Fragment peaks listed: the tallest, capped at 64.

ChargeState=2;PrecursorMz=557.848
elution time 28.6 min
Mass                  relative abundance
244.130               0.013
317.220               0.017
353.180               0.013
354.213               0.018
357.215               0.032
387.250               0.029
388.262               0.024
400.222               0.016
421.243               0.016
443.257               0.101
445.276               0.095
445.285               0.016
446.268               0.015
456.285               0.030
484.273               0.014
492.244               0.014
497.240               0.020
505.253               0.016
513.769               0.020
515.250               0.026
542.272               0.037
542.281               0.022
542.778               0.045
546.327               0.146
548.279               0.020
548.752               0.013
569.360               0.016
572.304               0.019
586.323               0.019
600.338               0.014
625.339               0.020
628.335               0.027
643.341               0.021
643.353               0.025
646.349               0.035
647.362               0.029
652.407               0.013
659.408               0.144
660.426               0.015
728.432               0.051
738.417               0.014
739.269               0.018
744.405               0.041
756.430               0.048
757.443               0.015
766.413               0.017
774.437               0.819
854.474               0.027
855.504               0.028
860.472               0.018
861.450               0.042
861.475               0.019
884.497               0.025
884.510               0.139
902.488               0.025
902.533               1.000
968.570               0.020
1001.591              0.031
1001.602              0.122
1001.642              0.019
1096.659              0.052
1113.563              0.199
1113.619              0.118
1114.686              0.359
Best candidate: LVKDLTGAGLK
Confidence: 99%
Could also be: n/a
Monoisotopic mass: 1113.6758 Da
Bonds covered: 10 of 10
Peaks accounted for:
244.130: internal KD
317.220: y3
357.215: internal KDL
388.262: y4
443.257: y9-NH3++
445.276: y5
456.285: b4
546.327: y6
569.360: b5
652.407: b6-H2O
659.408: y7
756.430: y8-H2O
774.437: y8
855.504: b9
884.510: y9-H2O
902.533: y9
968.570: b10
1001.602: y10
1114.686: p

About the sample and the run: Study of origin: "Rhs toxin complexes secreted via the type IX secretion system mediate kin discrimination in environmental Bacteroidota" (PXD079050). The sample originates from Chryseobacterium nematophagum. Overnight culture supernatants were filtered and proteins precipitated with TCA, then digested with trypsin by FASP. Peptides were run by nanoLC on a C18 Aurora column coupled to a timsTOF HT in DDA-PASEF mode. Experimental condition: material: culture supernatant (secreted proteins); genotype: wild type; time: overnight culture; extract: TCA precipitation. Cleaved with trypsin. MS instrument: timsTOF HT.